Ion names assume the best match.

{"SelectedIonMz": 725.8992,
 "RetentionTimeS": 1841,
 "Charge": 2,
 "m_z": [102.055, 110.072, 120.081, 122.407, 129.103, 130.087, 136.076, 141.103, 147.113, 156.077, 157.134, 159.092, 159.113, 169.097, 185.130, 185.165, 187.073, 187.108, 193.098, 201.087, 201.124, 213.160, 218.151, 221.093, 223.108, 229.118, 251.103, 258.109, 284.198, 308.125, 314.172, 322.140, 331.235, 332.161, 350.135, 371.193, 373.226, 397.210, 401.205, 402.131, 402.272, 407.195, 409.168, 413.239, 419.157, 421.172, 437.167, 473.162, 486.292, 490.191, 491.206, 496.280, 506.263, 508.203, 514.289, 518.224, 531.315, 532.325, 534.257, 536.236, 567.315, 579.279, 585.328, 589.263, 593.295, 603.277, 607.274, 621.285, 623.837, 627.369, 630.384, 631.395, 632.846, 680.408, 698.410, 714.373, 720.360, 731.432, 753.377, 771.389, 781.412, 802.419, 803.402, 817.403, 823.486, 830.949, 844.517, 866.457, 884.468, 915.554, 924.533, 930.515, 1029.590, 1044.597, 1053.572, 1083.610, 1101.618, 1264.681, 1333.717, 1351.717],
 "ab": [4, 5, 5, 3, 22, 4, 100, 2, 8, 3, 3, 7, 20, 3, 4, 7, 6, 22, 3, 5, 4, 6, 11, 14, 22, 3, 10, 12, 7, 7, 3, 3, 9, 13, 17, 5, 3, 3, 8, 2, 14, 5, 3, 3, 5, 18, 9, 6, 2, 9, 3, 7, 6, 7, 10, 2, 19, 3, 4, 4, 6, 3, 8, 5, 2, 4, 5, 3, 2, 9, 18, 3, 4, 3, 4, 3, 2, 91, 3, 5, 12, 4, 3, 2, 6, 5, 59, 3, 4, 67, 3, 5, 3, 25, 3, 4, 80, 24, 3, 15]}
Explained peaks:
mz,ion
147.113,y1+ +K
218.151,y2+ +A
331.235,y3+ +L
402.272,y4+ +A
531.315,y5+ +E
630.384,y6+ +V
731.432,y7+ +T
844.517,y8+ +I
915.554,y9+ +A
1044.597,y10+ +E
1101.618,y11+ +G
1264.681,y12+ +Y
632.846,y12++
1351.717,y13+ +S
187.108,b2+ +VS
407.195,b4+ +YG
536.236,b5+ +E
607.274,b6+ +A
720.360,b7+ +I
129.103,y1-H2O+
130.087,y1-NH3+
201.124,y2-NH3+
514.289,y5-NH3+
1083.610,y11-H2O+
623.837,y12-H2O++
169.097,b2-H2O+
332.161,b3-H2O+
518.224,b5-H2O+
589.263,b6-H2O+
803.402,b8-H2O+
159.113,a2+
579.279,a6+
157.134,int(AI-CO)
185.130,int(AI)
187.073,int(GE)
193.098,int(YG-CO)
201.087,int(EA)
221.093,int(YG)
223.108,int(SY-CO)
229.118,int(VE)
251.103,int(SY)
258.109,int(GEA)
308.125,int(SYG)
314.172,int(EAI)
350.135,int(YGE)
371.193,int(GEAI)
401.205,int(TVEA)
413.239,int(VEAL)
421.172,int(YGEA)
437.167,int(SYGE)
102.055,immonium E
136.076,immonium Y
Match: VSYGEAITVEALAK
Estimated confidence: 0.99
PTMs: none | Chemical formula: C65H107N15O22 | Monoisotopic mass: 1449.7715 Da | Backbone bonds with an ion: 13 of 13 | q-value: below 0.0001 | Protein: Proteasome subunit alpha (psmA, Q6M0L9) | Taxon: Methanococcus maripaludis | Residues whose order the peaks leave open: none

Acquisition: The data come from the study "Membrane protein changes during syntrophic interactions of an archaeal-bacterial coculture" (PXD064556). Species in the dataset: Nitratidesulfovibrio vulgaris str. Hildenborough and Methanococcus maripaludis S2. The sample: treatment: monoculture; material: whole cells; medium: CCMA medium, anaerobic, 37 °C; time: stationary phase. Enzymatic digestion was performed using trypsin. Instrument: Orbitrap Exploris 480, HCD.